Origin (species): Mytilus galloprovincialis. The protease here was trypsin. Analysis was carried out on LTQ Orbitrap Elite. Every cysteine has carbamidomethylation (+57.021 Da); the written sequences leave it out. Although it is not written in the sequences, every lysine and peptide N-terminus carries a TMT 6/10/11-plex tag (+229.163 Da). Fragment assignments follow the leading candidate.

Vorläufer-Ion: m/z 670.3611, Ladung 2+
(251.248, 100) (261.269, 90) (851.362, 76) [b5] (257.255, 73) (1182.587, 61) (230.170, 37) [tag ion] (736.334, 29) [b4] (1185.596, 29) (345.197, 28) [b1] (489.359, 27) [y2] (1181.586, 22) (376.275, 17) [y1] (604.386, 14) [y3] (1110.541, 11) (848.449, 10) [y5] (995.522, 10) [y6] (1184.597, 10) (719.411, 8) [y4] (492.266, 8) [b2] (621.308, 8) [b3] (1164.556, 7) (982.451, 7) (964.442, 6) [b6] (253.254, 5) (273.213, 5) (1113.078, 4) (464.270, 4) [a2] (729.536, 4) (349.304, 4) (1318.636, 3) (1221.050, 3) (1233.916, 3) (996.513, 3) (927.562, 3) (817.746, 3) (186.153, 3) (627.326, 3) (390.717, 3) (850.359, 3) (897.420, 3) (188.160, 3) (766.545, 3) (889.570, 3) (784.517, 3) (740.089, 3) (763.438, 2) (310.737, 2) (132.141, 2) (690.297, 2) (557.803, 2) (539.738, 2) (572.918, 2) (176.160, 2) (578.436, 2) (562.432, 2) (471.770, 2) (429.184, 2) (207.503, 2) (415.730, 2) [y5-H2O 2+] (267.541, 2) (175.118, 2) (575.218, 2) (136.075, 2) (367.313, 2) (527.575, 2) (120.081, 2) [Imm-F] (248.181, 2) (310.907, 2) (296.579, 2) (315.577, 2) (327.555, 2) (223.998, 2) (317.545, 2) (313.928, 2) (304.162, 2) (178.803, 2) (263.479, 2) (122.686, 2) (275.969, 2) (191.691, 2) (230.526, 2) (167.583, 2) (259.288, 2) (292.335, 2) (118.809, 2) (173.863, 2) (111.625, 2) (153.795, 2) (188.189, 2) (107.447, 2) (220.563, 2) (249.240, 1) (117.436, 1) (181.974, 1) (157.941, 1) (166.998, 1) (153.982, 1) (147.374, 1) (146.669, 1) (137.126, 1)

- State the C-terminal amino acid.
  Residue: lysine (K).

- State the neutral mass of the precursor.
  It is 1338.708 Da, since (m/z − 1.00728) × 2 gives that value.

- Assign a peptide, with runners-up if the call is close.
  - DFEDDIK [confident]

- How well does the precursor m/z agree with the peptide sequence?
  Taking 670.3609 as the calculated m/z, the error equals +0.3 ppm.

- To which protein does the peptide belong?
  Eukaryotic translation initiation factor 3 subunit C (MGAL_10B020145, A0A8B6D4L3), residues 149 to 155 (not unique: other genes encoding it, 1).